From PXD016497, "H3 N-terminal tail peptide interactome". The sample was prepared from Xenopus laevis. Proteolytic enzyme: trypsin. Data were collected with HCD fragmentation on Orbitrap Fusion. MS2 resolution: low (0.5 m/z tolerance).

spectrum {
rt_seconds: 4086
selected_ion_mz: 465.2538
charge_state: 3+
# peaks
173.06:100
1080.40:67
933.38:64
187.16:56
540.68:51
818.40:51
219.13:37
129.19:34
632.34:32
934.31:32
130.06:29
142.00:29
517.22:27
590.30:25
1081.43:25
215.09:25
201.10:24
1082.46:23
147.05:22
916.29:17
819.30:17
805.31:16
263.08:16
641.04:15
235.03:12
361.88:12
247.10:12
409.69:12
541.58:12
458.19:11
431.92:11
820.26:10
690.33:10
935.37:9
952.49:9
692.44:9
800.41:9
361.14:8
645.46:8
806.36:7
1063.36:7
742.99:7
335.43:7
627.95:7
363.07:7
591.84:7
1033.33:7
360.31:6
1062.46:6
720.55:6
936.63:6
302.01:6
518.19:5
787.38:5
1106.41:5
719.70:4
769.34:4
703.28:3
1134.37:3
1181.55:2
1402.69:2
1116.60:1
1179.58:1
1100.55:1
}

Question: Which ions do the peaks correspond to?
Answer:
129.19	y1-H2O
147.05	y1
187.16	a2
215.09	b2
361.14	y3
409.69	y6++
458.19	y7-H2O++
517.22	y4 or b8++
540.68	y8++
590.30	y9++
632.34	y5
641.04	y10++
800.41	y6-H2O
818.40	y6
819.30	y6 13C
933.38	y7
934.31	y7 13C
1033.33	b8
1062.46	y8-H2O
1080.40	y8
1081.43	y8 13C
1179.58	y9

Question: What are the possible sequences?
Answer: LTVFDWDRLTK (99%)